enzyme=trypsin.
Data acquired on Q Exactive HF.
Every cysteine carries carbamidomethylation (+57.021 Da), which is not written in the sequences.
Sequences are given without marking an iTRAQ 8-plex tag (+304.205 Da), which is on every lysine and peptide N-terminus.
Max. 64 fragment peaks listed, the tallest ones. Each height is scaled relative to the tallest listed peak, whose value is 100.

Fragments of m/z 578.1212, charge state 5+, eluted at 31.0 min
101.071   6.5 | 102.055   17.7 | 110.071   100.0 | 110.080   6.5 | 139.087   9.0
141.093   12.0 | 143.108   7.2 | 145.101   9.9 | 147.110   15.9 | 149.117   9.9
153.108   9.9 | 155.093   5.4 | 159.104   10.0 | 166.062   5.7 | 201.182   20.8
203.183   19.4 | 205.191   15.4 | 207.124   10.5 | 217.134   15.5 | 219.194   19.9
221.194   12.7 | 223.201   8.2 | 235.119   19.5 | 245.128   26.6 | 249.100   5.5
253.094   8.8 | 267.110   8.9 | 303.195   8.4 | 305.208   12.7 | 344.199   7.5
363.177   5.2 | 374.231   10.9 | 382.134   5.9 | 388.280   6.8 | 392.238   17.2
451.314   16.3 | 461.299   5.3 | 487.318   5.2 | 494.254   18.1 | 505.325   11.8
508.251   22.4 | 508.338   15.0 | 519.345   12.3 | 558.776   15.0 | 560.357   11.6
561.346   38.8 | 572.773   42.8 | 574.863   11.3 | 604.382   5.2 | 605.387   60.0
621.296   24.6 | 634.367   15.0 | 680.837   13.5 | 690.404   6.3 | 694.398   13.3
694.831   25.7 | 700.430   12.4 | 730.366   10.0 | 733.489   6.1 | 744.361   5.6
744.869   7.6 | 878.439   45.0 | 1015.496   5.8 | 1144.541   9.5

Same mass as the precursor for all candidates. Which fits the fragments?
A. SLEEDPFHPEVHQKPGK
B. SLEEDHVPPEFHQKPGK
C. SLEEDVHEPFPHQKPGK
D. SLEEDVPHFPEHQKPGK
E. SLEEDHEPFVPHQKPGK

Selected: E, SLEEDHEPFVPHQKPGK. Compare the matched b and y ions: 9 for A, 11 for B, 11 for C, 9 for D and 17 for E.

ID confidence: 99%
Interpreted peaks: H immonium 110.07, y3 605.39, b5 878.44, b7^2 572.77, internal PF 245.13, b9^2 694.83, b8^2 621.30, b6^2 508.25, internal PH 235.12, E immonium 102.06, b1 392.24, y1 451.31, internal PF-CO 217.13, y2 508.34, b3 634.37, intact tag 305.21, y7^2 700.43, y4^2 519.35, b2 505.33, y5-NH3^2 574.86, internal PH-CO 207.12, b7 1144.54, y3^2 303.20, b10^2 isotope 744.87, Q immonium 101.07, internal EDH 382.13, b6 1015.50, b10^2 744.36, b2-H2O 487.32, internal PHQ 363.18